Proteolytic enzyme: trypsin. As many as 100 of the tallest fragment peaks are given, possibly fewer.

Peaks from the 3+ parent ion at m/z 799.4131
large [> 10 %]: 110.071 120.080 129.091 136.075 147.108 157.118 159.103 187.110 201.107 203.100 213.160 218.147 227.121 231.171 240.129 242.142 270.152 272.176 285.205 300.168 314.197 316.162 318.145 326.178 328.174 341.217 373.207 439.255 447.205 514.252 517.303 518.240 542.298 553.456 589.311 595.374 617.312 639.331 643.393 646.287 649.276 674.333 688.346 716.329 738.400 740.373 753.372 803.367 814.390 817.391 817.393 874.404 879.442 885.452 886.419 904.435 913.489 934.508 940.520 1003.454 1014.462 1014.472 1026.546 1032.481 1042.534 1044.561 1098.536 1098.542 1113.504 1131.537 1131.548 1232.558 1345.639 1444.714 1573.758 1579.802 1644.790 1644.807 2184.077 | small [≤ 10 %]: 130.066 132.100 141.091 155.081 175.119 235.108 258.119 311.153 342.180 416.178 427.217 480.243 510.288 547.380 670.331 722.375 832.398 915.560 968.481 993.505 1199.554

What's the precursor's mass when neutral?
Result 2395.217 Da; calc: (m/z − 1.00728) × 3.

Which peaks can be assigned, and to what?
| m/z | ion |
|---|---|
| 120.080 | immonium F |
| 617.312 | y5 |
| 213.160 | b2 |
| 1232.558 | y11 |
| 1003.454 | y9 |
| 1345.639 | y12 |
| 874.404 | y8 |
| 674.333 | y6 |
| 1113.504 | y10-H2O |
| 803.367 | y7 |
| 218.147 | y2 |
| 1444.714 | y13 |
| 934.508 | b9-H2O |
| 814.390 | y15-NH3^2+ |
| 110.071 | immonium H |
| 439.255 | int PEVL |
| 2184.077 | y20 |
| 1644.790 | y15 |
| 1573.758 | y14 |
| 879.442 | y16^2+ |
| 427.217 | int TPEV |
| 993.505 | y18^2+ |
| 480.243 | y4 |

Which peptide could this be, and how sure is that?
VLTPEVLAEVITQEAEGHFDAK
P(correct): 0.99